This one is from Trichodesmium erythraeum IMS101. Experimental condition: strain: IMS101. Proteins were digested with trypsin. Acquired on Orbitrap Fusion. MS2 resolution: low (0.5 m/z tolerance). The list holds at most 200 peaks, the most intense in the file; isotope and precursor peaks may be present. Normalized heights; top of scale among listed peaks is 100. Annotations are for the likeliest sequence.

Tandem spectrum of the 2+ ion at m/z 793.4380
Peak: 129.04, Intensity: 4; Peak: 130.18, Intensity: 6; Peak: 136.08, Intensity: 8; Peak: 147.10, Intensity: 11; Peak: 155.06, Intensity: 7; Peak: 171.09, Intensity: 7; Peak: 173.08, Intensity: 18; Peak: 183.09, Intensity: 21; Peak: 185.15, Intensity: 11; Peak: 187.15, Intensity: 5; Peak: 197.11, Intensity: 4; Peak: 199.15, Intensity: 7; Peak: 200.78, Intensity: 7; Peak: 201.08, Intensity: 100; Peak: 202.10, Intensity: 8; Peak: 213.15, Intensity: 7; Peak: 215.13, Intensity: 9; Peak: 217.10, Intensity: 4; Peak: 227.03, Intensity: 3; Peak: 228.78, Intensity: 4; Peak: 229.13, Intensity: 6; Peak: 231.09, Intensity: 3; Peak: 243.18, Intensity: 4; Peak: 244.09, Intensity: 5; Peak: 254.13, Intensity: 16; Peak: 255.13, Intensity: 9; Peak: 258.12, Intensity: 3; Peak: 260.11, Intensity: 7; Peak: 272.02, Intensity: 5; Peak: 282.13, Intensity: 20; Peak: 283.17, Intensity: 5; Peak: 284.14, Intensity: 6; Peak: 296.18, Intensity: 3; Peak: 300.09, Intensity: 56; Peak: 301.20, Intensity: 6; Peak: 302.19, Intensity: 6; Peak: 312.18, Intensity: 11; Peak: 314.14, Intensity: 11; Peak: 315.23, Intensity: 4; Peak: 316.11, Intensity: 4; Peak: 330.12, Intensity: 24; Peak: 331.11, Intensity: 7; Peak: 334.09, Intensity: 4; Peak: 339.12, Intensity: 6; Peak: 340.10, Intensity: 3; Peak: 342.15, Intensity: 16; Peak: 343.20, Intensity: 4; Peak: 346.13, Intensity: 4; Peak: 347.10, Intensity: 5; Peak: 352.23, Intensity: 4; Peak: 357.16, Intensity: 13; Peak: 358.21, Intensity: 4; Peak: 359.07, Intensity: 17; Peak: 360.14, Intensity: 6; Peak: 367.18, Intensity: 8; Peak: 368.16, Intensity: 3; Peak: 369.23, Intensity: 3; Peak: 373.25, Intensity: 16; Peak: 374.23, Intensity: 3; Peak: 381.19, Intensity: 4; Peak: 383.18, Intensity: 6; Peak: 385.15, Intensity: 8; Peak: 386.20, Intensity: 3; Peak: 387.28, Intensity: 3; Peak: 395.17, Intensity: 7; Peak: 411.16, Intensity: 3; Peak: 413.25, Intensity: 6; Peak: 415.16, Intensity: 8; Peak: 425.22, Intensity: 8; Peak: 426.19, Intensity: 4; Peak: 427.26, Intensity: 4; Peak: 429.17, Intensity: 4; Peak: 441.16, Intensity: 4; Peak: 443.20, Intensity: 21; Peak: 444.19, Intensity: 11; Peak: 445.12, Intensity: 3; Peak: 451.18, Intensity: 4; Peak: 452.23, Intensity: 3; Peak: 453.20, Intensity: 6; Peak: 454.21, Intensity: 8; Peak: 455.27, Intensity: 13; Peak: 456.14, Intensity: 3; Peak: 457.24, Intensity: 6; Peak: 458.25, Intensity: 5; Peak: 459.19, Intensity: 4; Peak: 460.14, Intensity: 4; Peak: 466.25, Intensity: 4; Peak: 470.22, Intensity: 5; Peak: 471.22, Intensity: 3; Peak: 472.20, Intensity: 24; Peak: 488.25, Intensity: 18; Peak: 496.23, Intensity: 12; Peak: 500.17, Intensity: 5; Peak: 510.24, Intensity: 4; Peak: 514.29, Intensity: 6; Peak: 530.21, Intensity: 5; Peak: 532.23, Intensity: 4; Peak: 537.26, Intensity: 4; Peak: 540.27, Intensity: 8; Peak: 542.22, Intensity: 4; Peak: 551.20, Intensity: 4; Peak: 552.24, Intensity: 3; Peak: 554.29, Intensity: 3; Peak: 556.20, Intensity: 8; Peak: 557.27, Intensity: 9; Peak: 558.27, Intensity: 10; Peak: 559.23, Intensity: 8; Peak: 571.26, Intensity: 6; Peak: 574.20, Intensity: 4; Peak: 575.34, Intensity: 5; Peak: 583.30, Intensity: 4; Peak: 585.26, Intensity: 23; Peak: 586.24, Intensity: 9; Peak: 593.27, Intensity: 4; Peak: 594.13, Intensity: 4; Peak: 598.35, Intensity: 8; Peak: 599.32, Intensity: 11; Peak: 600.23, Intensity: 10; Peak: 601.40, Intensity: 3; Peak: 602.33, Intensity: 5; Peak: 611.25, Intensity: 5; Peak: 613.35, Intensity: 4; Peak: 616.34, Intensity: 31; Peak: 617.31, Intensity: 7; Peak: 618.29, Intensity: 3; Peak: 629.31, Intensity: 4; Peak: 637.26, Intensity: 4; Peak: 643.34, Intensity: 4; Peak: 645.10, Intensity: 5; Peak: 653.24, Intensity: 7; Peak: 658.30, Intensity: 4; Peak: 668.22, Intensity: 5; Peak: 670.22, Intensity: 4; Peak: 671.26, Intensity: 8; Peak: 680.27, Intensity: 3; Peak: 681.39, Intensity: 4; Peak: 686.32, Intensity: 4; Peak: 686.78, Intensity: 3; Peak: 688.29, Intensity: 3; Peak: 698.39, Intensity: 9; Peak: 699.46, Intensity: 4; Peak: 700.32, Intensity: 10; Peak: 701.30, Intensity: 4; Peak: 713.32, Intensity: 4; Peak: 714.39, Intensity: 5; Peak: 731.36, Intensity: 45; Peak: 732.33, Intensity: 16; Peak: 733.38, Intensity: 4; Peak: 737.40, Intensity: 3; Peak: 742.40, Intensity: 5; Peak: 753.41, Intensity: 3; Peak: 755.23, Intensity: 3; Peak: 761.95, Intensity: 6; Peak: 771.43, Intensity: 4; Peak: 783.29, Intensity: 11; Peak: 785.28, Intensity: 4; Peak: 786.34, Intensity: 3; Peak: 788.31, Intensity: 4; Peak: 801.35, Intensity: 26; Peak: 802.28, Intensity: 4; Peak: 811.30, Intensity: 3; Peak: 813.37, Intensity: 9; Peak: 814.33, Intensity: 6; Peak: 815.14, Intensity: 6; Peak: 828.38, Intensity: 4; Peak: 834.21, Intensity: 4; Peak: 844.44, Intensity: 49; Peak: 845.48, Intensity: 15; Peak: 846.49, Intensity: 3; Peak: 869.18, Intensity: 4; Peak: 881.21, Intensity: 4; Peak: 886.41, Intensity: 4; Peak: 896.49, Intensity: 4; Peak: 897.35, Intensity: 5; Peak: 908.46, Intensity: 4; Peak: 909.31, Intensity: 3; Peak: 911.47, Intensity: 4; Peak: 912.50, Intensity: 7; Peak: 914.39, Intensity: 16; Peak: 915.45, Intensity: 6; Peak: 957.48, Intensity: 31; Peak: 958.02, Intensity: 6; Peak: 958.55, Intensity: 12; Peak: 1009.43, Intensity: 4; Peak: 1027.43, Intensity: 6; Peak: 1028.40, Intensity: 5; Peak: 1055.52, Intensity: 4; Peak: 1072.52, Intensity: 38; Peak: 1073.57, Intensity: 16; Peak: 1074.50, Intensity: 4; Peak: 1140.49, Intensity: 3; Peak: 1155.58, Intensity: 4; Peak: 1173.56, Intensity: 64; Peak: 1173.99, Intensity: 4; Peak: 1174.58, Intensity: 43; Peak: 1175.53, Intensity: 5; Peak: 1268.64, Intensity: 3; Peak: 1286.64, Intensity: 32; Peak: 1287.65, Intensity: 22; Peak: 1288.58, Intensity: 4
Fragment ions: 147.10 y(1); 260.11 y(2); 373.25 y(3); 488.25 y(4); 616.34 y(5); 731.36 y(6); 844.44 y(7); 957.48 y(8); 1072.52 y(9); 1173.56 y(10); 1286.64 y(11); 201.08 b(2); 300.09 b(3); 413.25 b(4); 514.29 b(5); 629.31 b(6); 742.40 b(7); 129.04 y(1)-H2O; 598.35 y(5)-H2O; 599.32 y(5)-NH3; 713.32 y(6)-H2O; 1055.52 y(9)-NH3; 1155.58 y(10)-H2O; 1268.64 y(11)-H2O; 183.09 b(2)-H2O; 282.13 b(3)-H2O; 395.17 b(4)-H2O; 496.23 b(5)-H2O; 611.25 b(6)-H2O; 173.08 a(2); 385.15 a(4); 374.23 y(3) 13C; 617.31 y(5) 13C; 732.33 y(6) 13C; 845.48 y(7) 13C; 1073.57 y(9) 13C; 1287.65 y(11) 13C
Peptide: EAVITDLLDQDLIK (firm, 99%)
Modified residues: none; Calculated mass: 1584.8611 Da; Precursor error: +0.2 ppm; Share of listed intensity explained: 41%; Bonds covered: 12 of 13; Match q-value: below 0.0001; Protein match: Uncharacterized protein (Tery_0151, Q11A28); Order taken from the database: E1-A2